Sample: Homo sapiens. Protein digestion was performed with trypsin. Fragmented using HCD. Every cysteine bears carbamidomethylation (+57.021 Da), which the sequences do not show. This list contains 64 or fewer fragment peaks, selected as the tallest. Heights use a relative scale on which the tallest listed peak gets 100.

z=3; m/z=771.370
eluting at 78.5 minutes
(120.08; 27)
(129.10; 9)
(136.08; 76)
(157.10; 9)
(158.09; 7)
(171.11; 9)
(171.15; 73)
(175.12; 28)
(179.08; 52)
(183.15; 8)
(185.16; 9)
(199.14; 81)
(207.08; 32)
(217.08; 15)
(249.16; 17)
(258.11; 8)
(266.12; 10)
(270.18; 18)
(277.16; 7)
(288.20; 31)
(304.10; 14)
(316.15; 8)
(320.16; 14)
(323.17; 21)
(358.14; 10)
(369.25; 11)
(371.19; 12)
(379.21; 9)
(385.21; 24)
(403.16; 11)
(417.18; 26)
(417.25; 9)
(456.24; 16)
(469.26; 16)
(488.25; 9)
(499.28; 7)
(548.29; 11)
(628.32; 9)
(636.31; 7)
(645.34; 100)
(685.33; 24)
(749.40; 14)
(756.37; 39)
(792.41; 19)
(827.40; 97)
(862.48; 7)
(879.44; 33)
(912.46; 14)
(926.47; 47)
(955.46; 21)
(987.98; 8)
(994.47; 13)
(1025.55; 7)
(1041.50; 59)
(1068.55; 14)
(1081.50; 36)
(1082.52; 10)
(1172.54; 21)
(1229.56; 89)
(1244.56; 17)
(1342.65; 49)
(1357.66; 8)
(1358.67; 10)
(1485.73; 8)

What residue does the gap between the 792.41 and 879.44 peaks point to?
The gap comes to 87.03. The residue that fits is serine (S), residue mass 87.03.

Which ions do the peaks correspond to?
175.12 y1 +R, 288.20 y2 +L, 417.25 y3 +E, 548.29 y4 +M, 645.34 y5 +P, 323.17 y5^2, 792.41 y6 +F, 879.44 y7 +S, 994.47 y8 +D, 1081.50 y9 +S, 1244.56 y10 +Y, 207.08 b1 +(carb)-Y, 320.16 b2 +L, 827.40 b6, 955.46 b7 +Q, 1068.55 b8 +L, 158.09 y1-17, 628.32 y5-17, 987.98 y16-18^2, 179.08 a1, 249.16 internal-LY-28, 258.11 internal-EQ, 266.12 internal-HQ, 277.16 internal-LY, 358.14 internal-PME, 371.19 internal-LEQ, 379.21 internal-QLH, 120.08 immonium F, 136.08 immonium Y

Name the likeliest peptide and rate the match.
(carb)-YLEQLHQLYSDSFPMELR
How sure: almost certain

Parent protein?
Signal transducer and activator of transcription 3 (STAT3, P40763), residues 14 to 31.

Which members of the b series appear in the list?
b1, b2, b6, b7 and b8.

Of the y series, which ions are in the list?
y1, y2, y3, y4, y5, y6, y7, y8, y9 and y10.

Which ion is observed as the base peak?
m/z 645.34 = y5; the last 5 residues (PMELR), charge 1+.